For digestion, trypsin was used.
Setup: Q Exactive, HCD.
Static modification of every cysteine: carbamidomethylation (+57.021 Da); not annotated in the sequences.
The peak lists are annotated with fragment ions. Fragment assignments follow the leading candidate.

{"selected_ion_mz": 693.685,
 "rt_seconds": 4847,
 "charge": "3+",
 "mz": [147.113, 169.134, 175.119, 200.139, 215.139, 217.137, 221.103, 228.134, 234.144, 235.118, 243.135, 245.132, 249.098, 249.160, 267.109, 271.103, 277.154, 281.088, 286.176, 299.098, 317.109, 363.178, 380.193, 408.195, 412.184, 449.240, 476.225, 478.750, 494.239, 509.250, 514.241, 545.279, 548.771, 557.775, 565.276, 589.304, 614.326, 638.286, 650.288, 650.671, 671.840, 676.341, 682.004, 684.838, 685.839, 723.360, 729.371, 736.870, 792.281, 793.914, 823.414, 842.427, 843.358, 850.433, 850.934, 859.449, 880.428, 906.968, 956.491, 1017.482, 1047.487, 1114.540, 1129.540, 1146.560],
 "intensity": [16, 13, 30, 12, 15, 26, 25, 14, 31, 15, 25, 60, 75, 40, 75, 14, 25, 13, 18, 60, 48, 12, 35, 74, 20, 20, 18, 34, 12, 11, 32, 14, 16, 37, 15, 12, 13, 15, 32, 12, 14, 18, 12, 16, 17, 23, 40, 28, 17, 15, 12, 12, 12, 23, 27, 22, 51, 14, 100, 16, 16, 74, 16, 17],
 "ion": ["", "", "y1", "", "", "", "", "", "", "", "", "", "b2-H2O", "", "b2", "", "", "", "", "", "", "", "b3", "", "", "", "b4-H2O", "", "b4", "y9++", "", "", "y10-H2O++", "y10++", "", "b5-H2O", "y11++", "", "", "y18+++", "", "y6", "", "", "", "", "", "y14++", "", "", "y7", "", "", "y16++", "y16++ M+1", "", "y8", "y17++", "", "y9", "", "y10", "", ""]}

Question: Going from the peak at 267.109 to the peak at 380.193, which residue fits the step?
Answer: A gap of 113.084 fits leucine or isoleucine (L/I), residue mass 113.084.

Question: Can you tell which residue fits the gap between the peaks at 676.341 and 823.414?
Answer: The peaks are 147.073 apart, matching phenylalanine (F) with residue mass 147.068.

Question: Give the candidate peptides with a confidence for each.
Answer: EHINIGTSLPHGFTATMPR
How sure: very strong, 99%